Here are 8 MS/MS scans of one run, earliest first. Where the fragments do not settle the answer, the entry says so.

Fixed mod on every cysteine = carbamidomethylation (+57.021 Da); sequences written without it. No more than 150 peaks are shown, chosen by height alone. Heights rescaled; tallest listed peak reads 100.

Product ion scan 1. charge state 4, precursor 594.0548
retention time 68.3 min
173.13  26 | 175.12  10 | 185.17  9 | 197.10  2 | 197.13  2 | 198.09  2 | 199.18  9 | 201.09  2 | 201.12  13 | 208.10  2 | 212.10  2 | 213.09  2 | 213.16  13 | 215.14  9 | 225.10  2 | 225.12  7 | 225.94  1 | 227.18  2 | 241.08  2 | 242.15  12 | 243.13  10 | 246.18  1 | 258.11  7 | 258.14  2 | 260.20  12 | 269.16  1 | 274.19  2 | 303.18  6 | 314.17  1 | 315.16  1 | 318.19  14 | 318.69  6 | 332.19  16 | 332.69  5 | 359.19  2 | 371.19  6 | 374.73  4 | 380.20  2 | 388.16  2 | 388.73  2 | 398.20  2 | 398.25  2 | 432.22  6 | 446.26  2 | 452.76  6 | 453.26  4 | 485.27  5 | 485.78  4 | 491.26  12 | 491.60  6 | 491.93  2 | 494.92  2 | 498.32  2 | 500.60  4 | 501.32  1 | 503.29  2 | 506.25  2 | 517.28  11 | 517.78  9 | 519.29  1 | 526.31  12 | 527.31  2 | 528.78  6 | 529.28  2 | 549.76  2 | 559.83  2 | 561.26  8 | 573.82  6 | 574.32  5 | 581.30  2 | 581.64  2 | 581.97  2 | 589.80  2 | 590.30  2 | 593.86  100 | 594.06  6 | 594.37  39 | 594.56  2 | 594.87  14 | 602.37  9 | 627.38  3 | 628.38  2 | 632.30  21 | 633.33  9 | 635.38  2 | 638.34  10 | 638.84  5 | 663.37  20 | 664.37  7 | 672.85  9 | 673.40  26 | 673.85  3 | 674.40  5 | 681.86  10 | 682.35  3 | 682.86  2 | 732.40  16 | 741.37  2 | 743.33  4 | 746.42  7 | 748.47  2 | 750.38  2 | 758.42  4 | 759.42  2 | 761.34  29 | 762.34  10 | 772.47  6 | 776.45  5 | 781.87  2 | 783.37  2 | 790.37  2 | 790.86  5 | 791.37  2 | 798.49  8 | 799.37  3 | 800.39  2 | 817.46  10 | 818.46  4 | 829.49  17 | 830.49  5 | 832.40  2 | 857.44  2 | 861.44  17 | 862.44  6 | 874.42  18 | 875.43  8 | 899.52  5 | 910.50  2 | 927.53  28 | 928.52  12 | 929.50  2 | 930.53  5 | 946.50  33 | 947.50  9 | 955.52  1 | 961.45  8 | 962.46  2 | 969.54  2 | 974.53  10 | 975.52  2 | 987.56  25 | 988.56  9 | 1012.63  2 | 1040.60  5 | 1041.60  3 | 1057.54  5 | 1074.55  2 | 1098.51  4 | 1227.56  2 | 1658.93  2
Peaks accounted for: y1 = 175.12; y3 = 303.18; y4 = 432.22; y5 = 561.26; y6 = 632.30; y7 = 761.34; y8 = 874.42; y9²⁺ = 506.25; y10 = 1098.51; y10²⁺ = 549.76; y11 = 1227.56; y14²⁺ = 799.37; b3 = 398.25; b4 = 526.31; b5 = 663.37; b5²⁺ = 332.19; b6 = 776.45; b6²⁺ = 388.73; b7²⁺ = 452.76; b8²⁺ = 517.28; b9²⁺ = 573.82; b10²⁺ = 638.34; b11²⁺ = 681.86; b12²⁺ = 750.38; b12³⁺ = 500.60; b14³⁺ = 581.30; y4-NH3²⁺ = 208.10; y7-H2O = 743.33; y14-H2O²⁺ = 790.37; y14-NH3²⁺ = 790.86; b11-H2O²⁺ = 672.85; b12-H2O²⁺ = 741.37; a4 = 498.32; a5 = 635.38; prec-NH3⁴⁺ = 589.80; prec⁴⁺ = 594.06; EGA internal = 258.11; LEA internal = 314.17; IQE internal = 371.19; b5²⁺ isotope = 332.69; b7²⁺ isotope = 453.26; b8²⁺ isotope = 517.78; b4 isotope = 527.31; b9²⁺ isotope = 574.32; b14³⁺ isotope = 581.64; b14³⁺ 2nd isotope = 581.97; b10²⁺ isotope = 638.84; b5 isotope = 664.37; y7 isotope = 762.34; y14-NH3²⁺ isotope = 791.37; y8 isotope = 875.43
Potential peptides:
1. RLQQHIQELESHLEAEEGAR, probability 0.99
Calculated monoisotopic mass: 2372.1833 Da
Mass error: +2.9 ppm

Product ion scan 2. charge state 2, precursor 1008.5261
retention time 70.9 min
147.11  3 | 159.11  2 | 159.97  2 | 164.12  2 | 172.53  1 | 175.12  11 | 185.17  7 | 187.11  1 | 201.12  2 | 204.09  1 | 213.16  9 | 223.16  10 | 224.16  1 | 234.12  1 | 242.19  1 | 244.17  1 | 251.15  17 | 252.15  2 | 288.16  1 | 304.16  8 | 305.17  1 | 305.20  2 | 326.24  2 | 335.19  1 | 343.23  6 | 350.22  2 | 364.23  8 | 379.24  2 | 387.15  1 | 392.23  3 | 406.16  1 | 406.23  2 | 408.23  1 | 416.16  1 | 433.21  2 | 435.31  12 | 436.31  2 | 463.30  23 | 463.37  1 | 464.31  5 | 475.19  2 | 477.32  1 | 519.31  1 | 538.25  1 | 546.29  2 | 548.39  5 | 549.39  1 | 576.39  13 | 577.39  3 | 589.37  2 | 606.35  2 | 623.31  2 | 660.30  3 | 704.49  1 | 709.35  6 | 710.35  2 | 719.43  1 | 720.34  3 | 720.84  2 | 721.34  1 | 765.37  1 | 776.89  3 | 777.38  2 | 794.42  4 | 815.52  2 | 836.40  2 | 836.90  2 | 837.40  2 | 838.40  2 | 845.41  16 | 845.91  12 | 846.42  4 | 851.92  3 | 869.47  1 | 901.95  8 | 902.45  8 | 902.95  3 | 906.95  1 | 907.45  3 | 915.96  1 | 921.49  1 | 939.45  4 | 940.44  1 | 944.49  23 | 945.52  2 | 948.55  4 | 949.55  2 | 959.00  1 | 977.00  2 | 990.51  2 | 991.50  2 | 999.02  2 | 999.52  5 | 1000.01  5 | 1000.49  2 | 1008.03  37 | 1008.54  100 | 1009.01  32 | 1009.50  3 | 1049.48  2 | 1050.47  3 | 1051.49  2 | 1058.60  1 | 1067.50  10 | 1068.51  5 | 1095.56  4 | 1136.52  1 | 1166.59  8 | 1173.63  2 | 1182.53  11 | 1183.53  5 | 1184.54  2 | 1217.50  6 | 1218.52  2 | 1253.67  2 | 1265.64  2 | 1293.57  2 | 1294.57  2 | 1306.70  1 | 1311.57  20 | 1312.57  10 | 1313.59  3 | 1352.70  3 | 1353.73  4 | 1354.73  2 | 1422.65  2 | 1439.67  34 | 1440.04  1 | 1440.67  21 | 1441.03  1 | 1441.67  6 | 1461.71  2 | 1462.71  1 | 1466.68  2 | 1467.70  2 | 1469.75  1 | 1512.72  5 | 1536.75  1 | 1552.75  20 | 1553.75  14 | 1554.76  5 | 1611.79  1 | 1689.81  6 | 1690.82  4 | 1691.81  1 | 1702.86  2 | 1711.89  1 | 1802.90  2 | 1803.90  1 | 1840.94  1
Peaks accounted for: y1 = 147.11; y3 = 343.23; y9 = 945.52; y10 = 1058.60; y11 = 1173.63; y15²⁺ = 794.42; b2 = 187.11; y17-NH3²⁺ = 906.95; b14-H2O = 1467.70; a2 = 159.11; prec-H2O²⁺ = 999.52; prec-NH3²⁺ = 1000.01
Potential peptides:
1. SVQNGNDKDITAELSTPVK, probability 0.55

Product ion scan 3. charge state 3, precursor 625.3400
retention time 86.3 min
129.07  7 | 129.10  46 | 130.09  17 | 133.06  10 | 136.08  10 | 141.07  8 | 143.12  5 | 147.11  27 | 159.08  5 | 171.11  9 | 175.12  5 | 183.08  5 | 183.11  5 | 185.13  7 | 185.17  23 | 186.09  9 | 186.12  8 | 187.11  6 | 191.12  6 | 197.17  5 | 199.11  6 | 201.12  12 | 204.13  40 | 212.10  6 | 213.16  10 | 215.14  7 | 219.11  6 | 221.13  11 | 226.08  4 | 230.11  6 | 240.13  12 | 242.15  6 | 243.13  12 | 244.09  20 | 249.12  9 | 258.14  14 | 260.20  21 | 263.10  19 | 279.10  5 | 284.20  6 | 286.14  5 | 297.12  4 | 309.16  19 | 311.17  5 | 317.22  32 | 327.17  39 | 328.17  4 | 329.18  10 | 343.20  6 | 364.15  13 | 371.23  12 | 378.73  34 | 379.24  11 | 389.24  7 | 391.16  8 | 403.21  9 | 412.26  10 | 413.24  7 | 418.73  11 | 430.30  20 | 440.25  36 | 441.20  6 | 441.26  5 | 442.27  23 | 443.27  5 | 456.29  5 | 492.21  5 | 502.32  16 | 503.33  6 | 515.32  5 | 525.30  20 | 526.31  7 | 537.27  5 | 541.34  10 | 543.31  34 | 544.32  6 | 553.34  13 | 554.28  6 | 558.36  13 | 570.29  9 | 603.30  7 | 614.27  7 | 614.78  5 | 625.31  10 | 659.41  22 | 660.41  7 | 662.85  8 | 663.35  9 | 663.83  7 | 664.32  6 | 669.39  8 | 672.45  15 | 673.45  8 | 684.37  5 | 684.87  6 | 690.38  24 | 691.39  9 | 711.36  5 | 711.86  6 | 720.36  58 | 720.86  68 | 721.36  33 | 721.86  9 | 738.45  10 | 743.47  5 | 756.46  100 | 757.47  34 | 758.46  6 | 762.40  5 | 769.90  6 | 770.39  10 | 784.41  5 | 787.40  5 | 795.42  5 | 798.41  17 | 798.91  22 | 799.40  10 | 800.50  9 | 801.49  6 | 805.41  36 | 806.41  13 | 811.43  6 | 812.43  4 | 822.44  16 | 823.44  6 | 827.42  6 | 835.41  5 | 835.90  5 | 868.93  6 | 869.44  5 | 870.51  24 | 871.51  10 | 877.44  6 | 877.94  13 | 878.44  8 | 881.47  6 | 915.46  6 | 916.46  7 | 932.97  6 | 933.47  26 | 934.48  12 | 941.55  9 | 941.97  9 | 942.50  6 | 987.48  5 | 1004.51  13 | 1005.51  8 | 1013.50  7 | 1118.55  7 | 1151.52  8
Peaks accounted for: y1 = 147.11; y2 = 204.13; y3 = 317.22; y4 = 430.30; y5 = 558.36; y6 = 659.41; y7 = 756.46; y7²⁺ = 378.73; y8 = 870.51; y9 = 941.55; b2 = 258.14; b3 = 329.18; b4 = 442.27; b5 = 543.31; b6 = 690.38; b7 = 805.41; b7²⁺ = 403.21; b8 = 933.47; b9 = 1004.51; b10 = 1118.55; y1-H2O = 129.10; y1-NH3 = 130.09; y2-H2O = 186.12; y2-NH3 = 187.11; y5-NH3 = 541.34; y7-H2O = 738.45; b2-H2O = 240.13; b3-H2O = 311.17; b5-H2O = 525.30; b7-H2O = 787.40; b8-H2O = 915.46; b9-NH3 = 987.48; b14-H2O²⁺ = 770.39; a5 = 515.32; LG-CO internal = 143.12; LG internal = 171.11; AL internal = 185.13; AN internal = 186.09; PT internal = 199.11; NP internal = 212.10; LT internal = 215.14; TF-CO internal = 221.13; TQ internal = 230.11; QI internal = 242.15; DQ internal = 244.09; TF internal = 249.12; FD internal = 263.10; ILG internal = 284.20; PTQ-H2O internal = 309.16; PTQ internal = 327.17; TQI internal = 343.20; TFD internal = 364.15; FDQ internal = 391.16; PTQI internal = 440.25; TFDQ internal = 492.21; PTQIL internal = 553.34; y7²⁺ isotope = 379.24; b4 isotope = 443.27; b5-H2O isotope = 526.31; b5 isotope = 544.32; y6 isotope = 660.41; b6 isotope = 691.39; y7 isotope = 757.47; b7 isotope = 806.41; y8 isotope = 871.51; b8-H2O isotope = 916.46; b8 isotope = 934.48; b9 isotope = 1005.51
Potential peptides:
1. KEALTFDQANPTQILGK, probability 0.99
Calculated monoisotopic mass: 1872.9945 Da
Mass error: +1.9 ppm

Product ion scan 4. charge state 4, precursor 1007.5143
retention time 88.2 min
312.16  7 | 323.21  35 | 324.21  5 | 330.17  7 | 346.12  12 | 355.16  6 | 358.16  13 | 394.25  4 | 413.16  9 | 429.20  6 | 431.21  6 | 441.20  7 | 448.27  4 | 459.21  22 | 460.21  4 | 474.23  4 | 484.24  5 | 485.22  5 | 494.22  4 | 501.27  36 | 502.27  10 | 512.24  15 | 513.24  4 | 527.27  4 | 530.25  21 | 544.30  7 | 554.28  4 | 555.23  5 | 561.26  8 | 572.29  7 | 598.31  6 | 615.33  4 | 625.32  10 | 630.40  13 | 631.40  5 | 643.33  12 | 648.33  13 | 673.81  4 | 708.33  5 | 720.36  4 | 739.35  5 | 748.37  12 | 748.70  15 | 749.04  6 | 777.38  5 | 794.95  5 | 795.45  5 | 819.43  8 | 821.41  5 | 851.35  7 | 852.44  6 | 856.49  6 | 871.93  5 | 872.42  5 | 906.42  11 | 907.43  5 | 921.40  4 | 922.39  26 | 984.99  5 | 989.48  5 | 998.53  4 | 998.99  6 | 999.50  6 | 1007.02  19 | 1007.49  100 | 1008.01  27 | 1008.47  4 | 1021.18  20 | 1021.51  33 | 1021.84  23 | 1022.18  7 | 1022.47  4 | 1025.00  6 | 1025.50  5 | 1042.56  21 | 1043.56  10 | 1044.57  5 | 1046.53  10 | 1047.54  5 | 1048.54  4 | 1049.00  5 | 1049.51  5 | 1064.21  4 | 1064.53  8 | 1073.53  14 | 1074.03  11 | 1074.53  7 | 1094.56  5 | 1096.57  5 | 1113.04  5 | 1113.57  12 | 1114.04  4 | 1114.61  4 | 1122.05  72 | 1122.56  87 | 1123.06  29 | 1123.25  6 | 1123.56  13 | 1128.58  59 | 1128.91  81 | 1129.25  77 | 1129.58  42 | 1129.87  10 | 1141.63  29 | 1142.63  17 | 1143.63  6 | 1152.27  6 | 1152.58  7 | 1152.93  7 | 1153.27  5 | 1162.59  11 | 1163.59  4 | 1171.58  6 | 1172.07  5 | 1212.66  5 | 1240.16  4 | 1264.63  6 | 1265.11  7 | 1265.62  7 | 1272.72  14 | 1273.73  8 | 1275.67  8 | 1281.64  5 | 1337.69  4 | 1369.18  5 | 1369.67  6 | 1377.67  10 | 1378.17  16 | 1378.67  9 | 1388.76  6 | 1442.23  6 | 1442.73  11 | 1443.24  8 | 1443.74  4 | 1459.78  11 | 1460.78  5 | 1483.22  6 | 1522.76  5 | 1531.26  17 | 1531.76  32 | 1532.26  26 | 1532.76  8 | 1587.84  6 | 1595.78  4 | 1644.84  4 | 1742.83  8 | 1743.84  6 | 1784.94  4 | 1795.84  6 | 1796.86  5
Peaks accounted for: none made
Potential peptides: unassigned

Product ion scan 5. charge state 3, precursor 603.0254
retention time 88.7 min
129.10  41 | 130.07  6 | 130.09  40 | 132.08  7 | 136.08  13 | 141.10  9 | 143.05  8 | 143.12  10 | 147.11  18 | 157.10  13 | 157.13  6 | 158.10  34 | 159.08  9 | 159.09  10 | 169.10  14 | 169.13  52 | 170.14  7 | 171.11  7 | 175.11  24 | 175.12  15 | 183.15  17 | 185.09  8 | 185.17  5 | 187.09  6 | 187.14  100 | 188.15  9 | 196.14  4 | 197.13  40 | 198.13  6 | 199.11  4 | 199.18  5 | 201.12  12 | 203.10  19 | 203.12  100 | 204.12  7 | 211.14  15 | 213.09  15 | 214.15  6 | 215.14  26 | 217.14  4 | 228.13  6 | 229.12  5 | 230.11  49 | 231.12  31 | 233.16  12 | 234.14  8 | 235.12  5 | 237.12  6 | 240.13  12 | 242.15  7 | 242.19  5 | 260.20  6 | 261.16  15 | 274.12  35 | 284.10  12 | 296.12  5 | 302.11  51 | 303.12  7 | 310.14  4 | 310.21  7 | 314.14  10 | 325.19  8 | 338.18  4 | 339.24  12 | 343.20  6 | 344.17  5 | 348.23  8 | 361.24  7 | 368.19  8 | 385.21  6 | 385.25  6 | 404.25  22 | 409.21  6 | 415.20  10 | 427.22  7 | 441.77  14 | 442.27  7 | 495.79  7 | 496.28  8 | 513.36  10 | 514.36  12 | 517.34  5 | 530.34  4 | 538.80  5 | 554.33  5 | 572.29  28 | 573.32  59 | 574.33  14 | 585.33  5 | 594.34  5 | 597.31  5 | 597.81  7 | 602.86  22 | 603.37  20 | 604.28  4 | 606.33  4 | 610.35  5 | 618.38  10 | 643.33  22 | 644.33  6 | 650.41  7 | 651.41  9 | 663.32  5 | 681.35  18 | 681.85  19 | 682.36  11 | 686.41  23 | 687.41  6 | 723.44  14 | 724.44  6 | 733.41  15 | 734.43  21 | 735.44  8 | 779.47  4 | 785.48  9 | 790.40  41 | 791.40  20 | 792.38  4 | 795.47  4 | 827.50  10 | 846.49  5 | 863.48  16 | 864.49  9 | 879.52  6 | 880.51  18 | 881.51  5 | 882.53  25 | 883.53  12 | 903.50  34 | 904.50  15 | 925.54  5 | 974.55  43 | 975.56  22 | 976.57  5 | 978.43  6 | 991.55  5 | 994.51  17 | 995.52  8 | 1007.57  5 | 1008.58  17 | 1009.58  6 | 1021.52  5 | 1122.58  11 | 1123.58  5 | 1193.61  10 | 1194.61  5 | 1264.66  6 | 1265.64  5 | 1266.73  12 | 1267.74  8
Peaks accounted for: y1 = 147.11; y2 = 260.20; y3 = 361.24; y5 = 573.32; y6 = 686.41; y7 = 785.48; y8 = 882.53; y8²⁺ = 441.77; y12 = 1266.73; b2 = 203.10; b9 = 925.54; y1-H2O = 129.10; y1-NH3 = 130.09; y2-H2O = 242.19; b2-H2O = 185.09; a2 = 175.11; y8²⁺ isotope = 442.27; y5 isotope = 574.33; y6 isotope = 687.41; y8 isotope = 883.53; y12 isotope = 1267.74
Potential peptides:
1. TTPLKPSSLPVIPDTIK, probability 0.99
Calculated monoisotopic mass: 1806.0503 Da
Mass error: +2.3 ppm
Probable co-eluting peptide: MVAGLDTIGLSK, charge 2, m/z 602.83; its peaks: b2 = 231.12; y2 = 234.14; y4 = 404.25; y5 = 517.34; y6 = 618.38; y7 = 733.41; y8 = 846.49; y10 = 974.55

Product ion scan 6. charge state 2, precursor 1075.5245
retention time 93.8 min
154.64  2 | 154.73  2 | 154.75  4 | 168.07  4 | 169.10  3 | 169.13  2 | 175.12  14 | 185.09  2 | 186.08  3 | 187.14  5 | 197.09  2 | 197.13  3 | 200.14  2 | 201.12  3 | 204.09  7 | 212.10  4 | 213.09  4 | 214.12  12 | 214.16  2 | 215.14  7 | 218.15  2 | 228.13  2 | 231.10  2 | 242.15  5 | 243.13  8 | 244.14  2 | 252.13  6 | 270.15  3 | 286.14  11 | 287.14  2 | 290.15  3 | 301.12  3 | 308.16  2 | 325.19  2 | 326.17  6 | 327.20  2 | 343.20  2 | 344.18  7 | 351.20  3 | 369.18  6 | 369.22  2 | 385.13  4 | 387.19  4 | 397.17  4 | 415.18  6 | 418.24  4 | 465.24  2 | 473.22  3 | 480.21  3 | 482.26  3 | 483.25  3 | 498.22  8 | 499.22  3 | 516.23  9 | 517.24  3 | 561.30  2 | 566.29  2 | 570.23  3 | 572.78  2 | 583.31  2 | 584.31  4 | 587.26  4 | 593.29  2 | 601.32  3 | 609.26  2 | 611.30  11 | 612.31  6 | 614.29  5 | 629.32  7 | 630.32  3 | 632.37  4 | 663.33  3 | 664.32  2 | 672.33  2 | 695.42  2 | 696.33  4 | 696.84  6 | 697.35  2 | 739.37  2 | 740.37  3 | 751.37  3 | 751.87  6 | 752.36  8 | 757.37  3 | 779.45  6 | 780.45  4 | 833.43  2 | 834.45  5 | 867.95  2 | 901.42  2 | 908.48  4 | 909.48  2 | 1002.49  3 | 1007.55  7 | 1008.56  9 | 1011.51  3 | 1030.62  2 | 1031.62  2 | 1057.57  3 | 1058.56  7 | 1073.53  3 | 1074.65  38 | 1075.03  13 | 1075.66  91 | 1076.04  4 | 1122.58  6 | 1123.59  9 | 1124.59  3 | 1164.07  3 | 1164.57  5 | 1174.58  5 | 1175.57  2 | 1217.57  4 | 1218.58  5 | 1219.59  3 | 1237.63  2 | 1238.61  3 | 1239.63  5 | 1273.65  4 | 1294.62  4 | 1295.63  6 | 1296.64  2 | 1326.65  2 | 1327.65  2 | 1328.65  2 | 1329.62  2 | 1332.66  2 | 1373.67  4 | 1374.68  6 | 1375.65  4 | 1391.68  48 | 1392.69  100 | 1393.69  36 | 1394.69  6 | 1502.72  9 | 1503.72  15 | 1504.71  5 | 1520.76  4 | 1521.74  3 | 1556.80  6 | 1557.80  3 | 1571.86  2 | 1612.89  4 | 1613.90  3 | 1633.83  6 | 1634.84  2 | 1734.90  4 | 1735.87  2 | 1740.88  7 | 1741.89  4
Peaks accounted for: none made
Potential peptides: no confident match

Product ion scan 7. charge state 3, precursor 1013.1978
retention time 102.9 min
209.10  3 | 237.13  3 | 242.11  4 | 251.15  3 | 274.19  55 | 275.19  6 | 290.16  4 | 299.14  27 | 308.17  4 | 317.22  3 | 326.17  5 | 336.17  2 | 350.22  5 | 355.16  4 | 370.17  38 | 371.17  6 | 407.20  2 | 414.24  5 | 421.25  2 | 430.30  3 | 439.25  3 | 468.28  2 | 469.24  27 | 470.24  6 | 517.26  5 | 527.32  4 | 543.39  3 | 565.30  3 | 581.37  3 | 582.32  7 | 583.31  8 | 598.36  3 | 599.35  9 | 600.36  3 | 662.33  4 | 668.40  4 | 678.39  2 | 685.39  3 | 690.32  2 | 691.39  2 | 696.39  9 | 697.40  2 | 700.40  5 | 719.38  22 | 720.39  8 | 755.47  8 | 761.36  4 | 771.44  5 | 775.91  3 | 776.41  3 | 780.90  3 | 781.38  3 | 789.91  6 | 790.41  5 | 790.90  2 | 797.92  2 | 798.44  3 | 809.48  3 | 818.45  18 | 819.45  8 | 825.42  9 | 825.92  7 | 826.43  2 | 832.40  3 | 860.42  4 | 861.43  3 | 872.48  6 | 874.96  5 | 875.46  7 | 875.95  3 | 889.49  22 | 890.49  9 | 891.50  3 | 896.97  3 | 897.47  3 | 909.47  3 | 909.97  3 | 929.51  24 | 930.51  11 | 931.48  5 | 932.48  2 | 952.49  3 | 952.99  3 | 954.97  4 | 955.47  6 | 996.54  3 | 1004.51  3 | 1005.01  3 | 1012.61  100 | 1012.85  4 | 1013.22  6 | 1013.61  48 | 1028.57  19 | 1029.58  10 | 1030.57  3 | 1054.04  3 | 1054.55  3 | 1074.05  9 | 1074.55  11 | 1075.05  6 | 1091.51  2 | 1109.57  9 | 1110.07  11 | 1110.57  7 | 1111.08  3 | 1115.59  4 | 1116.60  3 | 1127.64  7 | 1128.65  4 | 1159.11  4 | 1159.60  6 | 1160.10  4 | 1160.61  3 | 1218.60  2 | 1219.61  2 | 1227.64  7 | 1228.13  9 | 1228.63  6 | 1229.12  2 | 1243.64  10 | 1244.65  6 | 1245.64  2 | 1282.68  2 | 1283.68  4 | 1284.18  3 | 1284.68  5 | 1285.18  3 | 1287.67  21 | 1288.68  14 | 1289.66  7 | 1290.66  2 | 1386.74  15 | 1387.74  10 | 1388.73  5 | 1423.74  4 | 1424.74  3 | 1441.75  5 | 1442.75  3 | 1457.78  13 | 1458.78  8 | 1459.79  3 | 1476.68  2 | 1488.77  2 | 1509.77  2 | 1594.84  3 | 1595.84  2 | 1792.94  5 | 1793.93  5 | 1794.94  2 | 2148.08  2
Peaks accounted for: none made
Potential peptides: none found

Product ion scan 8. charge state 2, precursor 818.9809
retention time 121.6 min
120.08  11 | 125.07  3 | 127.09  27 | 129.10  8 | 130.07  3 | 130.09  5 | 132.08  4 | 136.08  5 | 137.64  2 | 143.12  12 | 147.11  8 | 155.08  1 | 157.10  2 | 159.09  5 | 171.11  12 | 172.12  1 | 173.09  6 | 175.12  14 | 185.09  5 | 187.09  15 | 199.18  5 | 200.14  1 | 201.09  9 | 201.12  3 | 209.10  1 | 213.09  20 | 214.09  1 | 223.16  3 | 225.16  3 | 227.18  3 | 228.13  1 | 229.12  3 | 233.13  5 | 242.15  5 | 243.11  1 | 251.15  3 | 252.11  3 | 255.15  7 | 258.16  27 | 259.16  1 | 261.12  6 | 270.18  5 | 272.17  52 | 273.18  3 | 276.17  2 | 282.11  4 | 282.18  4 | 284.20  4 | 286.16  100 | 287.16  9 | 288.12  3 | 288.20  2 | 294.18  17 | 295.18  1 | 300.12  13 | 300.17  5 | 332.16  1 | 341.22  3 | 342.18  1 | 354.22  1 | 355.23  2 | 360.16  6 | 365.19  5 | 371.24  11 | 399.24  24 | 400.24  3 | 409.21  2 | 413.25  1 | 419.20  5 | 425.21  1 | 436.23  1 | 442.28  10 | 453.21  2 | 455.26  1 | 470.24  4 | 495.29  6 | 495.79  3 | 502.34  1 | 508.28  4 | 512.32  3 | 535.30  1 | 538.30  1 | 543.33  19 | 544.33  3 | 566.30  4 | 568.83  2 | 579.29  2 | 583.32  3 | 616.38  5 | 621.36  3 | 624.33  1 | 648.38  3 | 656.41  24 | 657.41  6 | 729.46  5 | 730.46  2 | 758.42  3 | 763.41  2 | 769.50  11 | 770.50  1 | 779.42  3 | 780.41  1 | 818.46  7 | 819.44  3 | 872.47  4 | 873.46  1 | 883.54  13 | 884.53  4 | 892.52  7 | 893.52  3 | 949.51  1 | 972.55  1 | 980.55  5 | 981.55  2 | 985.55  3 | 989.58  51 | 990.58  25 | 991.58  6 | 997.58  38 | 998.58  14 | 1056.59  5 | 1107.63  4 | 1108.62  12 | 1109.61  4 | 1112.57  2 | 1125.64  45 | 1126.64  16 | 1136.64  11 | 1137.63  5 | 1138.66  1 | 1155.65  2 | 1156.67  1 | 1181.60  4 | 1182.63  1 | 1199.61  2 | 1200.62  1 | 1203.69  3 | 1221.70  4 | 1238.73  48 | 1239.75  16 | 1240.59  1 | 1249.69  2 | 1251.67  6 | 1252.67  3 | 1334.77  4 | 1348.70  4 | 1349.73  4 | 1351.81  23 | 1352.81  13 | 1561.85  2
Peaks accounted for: y1 = 175.12; y2 = 272.17; y3 = 371.24; y4 = 442.28; y5 = 543.33; y6 = 656.41; y7 = 769.50; y8 = 883.54; y9 = 997.58; y10 = 1125.64; y11 = 1238.73; y12 = 1351.81; b2 = 286.16; b3 = 399.24; b4 = 512.32; y2-NH3 = 255.15; y3-NH3 = 354.22; y9-NH3 = 980.55; y10-H2O = 1107.63; y10-NH3 = 1108.62; y11-NH3 = 1221.70; y12-NH3 = 1334.77; b11-NH3 = 1249.69; a2 = 258.16; AV-CO internal = 143.12; TA-H2O internal = 155.08; AV internal = 171.11; TA internal = 173.09; IL-CO internal = 199.18; NI-CO internal = 200.14; IL internal = 227.18; NI internal = 228.13; LQ internal = 242.15; QN internal = 243.11; WI internal = 300.17; NIL internal = 341.22; NNI internal = 342.18; ILQ internal = 355.23; WIL internal = 413.25; NNIL internal = 455.26; LQNN internal = 470.24; imm. W = 159.09; AV internal isotope = 172.12; a2 isotope = 259.16; y2 isotope = 273.18; b2 isotope = 287.16; b3 isotope = 400.24; y5 isotope = 544.33; y6 isotope = 657.41; y7 isotope = 770.50; y9-NH3 isotope = 981.55; y9 isotope = 998.58; y10-NH3 isotope = 1109.61; y10 isotope = 1126.64; y12 isotope = 1352.81
Potential peptides:
1. VWILQNNILTAVPR, probability 0.99
Calculated monoisotopic mass: 1635.9461 Da
Mass error: +0.7 ppm

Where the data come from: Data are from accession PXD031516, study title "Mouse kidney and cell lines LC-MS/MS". Origin (species): Mus musculus. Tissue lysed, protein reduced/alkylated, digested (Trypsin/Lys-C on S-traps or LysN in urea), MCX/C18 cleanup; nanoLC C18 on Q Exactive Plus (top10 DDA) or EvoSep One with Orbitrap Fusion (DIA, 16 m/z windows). Digestion: trypsin. Fragmentation method: HCD.